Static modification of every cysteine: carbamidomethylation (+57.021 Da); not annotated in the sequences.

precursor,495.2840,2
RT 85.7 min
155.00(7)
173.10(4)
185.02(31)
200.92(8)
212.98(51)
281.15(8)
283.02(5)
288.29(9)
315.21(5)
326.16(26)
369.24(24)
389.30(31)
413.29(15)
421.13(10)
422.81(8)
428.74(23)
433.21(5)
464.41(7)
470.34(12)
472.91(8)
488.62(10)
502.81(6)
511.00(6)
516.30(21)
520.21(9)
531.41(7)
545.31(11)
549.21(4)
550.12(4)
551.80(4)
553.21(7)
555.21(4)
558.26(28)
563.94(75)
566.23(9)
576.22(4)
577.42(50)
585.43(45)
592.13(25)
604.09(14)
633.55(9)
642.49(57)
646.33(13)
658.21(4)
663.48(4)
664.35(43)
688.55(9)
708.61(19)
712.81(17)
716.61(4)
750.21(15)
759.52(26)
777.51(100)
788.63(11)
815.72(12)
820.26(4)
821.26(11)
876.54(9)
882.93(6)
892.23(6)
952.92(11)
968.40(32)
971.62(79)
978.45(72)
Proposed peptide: VLLSGTMLR
Probability: 0.99
Modified residues: none
Molecular formula: C43H80N12O12S
Precursor mass error: -20.7 ppm
Intensity explained: 35%
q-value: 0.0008
Source protein: sulfate adenylyltransferase (sat, A0A975BU56)
Residues: 372-380
Species: Desulfonema magnum
Measured neutral mass: 988.553 Da
Residues whose order the peaks leave open: V1-L2, T6-M7, L8-R9
Fragment ions: 185.02 a2, 212.98 b2, 288.29 y2, 326.16 b3, 389.30 y7^2, 413.29 b4, 470.34 b5, 520.21 y4, 553.21 b6-H2O, 577.42 y5, 646.33 y6-H2O, 664.35 y6, 759.52 y7-H2O, 777.51 y7

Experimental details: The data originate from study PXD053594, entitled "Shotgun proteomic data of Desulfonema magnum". Sample species: Desulfonema magnum str. Montpellier. Sample conditions: material: cells; medium: benzoate; extract: whole-cell lysate, in-solution tryptic digest (shotgun). The peptides result from digestion with trypsin. The experiment used Bruker Daltonics amaZon series as its mass spectrometer. Fragment m/z values are accurate only to about 0.5.